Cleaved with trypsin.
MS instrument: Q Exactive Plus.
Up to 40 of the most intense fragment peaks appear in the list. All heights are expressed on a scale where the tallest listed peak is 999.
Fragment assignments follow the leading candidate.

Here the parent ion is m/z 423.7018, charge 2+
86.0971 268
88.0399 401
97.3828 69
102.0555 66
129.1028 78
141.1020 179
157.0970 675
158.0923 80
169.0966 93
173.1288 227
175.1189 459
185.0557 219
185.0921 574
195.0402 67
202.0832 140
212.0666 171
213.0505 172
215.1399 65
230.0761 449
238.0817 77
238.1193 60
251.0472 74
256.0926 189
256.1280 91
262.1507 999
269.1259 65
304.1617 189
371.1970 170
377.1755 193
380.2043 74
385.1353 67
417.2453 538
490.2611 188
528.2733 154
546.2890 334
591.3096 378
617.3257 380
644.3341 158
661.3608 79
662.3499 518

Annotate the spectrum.
86.0971 (immonium L/I), 88.0399 (a1), 102.0555 (immonium E), 158.0923 (y1-NH3), 175.1189 (y1), 202.0832 (a2), 212.0666 (b2-H2O), 213.0505 (b2-NH3), 230.0761 (b2), 304.1617 (y2), 417.2453 (y3), 528.2733 (y4-H2O), 546.2890 (y4), 617.3257 (y5)

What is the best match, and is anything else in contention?
DNAELER
ID confidence: 0.99

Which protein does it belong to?
Keratin 31 (KRT31, A0A287ART4, Sus scrofa), residues 96 to 102 (other genes whose proteins hold it: 10).

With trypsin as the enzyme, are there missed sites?
None were missed.

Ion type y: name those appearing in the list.
y1, y2, y3, y4 and y5.